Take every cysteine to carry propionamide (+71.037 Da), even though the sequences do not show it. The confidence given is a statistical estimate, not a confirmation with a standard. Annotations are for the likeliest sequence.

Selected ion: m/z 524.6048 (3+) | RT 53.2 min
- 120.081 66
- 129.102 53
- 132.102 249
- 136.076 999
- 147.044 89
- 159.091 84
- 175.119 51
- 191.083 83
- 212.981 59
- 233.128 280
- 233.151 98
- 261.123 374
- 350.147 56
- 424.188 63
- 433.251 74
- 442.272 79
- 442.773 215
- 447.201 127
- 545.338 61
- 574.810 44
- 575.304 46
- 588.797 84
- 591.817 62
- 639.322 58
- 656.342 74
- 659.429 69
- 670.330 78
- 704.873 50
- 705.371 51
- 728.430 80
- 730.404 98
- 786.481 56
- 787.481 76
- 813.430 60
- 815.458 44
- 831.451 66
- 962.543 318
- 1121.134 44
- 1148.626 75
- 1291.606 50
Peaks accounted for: y1 +L = 132.102 | y2 +T = 233.151 | y6 = 728.430 | y7 2+ +H = 433.251 | y8 +P = 962.543 | y9 +W = 1148.626 | y9 2+ = 574.810 | y10 2+ +Y = 656.342 | y11 2+ +P = 704.873 | b2 +YP = 261.123 | b3 +Y = 424.188 | b10 2+ = 670.330 | a2 = 233.128 | YW internal = 350.147 | PYW internal = 447.201 | PHRPIE internal = 730.404 | imm(Y) = 136.076 | imm(W) = 159.091 | y11 2+ M+1 = 705.371
Sequence: YPYWPHRPIETL (confidence 99%)
Theoretical neutral mass: 1570.7932 Da
Error: -0.4 ppm
Share of listed intensity explained: 69%
From protein: ATP synthase peripheral stalk subunit d, mitochondrial (ATP5PD, P13620)
Location: 150-161
Precursor neutral mass: 1570.793 Da
Stretches of unproven order: R7-E10

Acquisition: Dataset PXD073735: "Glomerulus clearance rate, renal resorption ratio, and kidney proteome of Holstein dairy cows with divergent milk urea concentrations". Sample species: Bos taurus. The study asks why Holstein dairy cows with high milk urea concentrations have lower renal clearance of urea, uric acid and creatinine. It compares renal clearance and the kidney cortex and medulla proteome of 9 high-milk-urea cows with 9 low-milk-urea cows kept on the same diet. Sample details: strain: German Holstein; material: kidney cortex and medulla; medium: total mixed ration, 15% crude protein. Proteins were cut into peptides with trypsin. Instrument = Q Exactive HF.